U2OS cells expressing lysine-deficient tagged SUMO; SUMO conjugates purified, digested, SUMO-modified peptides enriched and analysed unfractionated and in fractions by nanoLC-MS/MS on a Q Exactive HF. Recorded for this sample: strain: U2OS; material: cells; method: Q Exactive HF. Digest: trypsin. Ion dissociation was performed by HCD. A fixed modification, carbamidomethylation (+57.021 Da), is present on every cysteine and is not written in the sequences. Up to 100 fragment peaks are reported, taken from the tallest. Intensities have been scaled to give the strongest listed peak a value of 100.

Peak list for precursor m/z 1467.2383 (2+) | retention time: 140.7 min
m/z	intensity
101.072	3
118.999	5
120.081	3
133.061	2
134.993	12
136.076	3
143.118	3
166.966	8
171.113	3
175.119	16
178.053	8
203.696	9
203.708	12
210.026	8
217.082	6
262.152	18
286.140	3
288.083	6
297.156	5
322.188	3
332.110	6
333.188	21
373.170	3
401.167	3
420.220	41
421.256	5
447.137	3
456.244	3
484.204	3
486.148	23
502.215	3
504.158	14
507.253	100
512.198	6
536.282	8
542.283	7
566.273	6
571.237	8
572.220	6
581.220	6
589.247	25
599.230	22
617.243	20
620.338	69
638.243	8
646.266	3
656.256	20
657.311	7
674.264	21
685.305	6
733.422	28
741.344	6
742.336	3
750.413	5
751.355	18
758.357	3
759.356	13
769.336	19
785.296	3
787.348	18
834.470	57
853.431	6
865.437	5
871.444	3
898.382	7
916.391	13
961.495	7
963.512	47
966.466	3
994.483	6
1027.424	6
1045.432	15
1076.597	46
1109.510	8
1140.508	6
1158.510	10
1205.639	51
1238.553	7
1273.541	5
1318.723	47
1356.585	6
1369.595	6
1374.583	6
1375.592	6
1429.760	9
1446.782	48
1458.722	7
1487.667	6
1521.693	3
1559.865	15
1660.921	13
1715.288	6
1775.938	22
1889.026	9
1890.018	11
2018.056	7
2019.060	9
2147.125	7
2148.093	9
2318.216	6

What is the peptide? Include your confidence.
SEDDGIGIEELDTLQLELETLLSSASR
ID confidence: firm

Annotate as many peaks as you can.
101.072 → imm(Q)
143.118 → internal GI-CO
171.113 → internal GI
175.119 → y1
217.082 → b2
262.152 → y2
286.140 → internal DGI
288.083 → internal DDG
332.110 → b3
333.188 → y3
401.167 → internal DDGI
420.220 → y4
447.137 → b4
486.148 → b5-H2O
504.158 → b5
507.253 → y5
589.247 → a6
599.230 → b6-H2O
617.243 → b6
620.338 → y6
646.266 → a7
656.256 → b7-H2O
674.264 → b7
733.422 → y7
759.356 → a8
769.336 → b8-H2O
787.348 → b8
834.470 → y8
898.382 → b9-H2O
916.391 → b9
963.512 → y9
1027.424 → b10-H2O
1045.432 → b10
1076.597 → y10
1140.508 → b11-H2O
1158.510 → b11
1205.639 → y11
1273.541 → b12
1318.723 → y12
1356.585 → b13-H2O
1374.583 → b13
1375.592 → b13 M+1
1429.760 → y13-NH3
1446.782 → y13
1458.722 → p-NH3++
1487.667 → b14
1559.865 → y14
1660.921 → y15
1775.938 → y16
1889.026 → y17
1890.018 → y17 M+1
2018.056 → y18
2019.060 → y18 M+1
2147.125 → y19

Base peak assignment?
mz=507.253; ion=y5; description=the last 5 residues (SSASR), charge 1+